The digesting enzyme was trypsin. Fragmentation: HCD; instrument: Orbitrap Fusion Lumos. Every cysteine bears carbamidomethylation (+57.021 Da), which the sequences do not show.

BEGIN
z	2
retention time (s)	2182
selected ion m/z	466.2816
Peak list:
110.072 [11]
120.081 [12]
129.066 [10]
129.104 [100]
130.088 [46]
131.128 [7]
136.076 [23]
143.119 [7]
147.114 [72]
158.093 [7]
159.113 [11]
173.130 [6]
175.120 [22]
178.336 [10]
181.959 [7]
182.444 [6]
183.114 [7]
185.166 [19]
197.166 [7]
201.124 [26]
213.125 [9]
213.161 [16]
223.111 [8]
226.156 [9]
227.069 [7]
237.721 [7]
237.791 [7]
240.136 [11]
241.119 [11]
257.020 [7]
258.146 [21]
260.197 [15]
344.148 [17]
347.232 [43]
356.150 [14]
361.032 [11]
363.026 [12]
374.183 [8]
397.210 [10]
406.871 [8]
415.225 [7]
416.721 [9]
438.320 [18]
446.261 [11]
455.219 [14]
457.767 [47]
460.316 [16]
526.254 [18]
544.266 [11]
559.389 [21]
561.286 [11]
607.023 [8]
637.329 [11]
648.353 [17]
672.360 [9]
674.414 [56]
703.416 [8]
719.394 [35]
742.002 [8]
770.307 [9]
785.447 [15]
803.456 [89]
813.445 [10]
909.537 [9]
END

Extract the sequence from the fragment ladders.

A precursor at m/z 466.2816 with charge 2+ means a neutral mass of 930.549 Da.

Beginning at water plus a proton (19.018), read the y ions from the C-terminus:
y1 147.114: +128.096 = K
y2 260.197: +113.083 = L/I
y3 347.232: +87.035 = S
y4 460.316: +113.084 = L/I
y5 559.389: +99.073 = V
y6 674.414: +115.025 = D
y7 803.456: +129.042 = E
Whole peptide (MH+) minus the last y ion: 128.10 = K

b ladder as read from the N-terminus, with a proton (1.007) as the base:
b2 258.146: +257.139 = a gap that could be E + K, or R + T
b? 672.360: +414.214 = a gap that this step does not resolve
b? 785.447: +113.087 = L/I
Difference between MH+ less water and the last b ion: 128.10 = K

Matched to KEDVLSLK, 930.539 Da calc. The steps do not tell L from I, so the letters chosen there are not shown by the ladders.

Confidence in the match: high
Peak labels: 129.104 y(1)-H2O | 130.088 y(1)-NH3 | 147.114 y(1) | 173.130 internal-LS-CO | 183.114 internal-LS-H2O | 185.166 internal-VL-CO | 201.124 internal-LS | 213.161 internal-VL | 240.136 b(2)-H2O | 241.119 b(2)-NH3 | 258.146 b(2) | 260.197 y(2) | 344.148 internal-EDV | 347.232 y(3) | 356.150 b(3)-NH3 | 415.225 internal-DVLS | 455.219 b(4)-NH3 | 457.767 precursor-NH3(2+) | 460.316 y(4) | 559.389 y(5) | 672.360 b(6) | 674.414 y(6) | 785.447 b(7) | 803.456 y(7)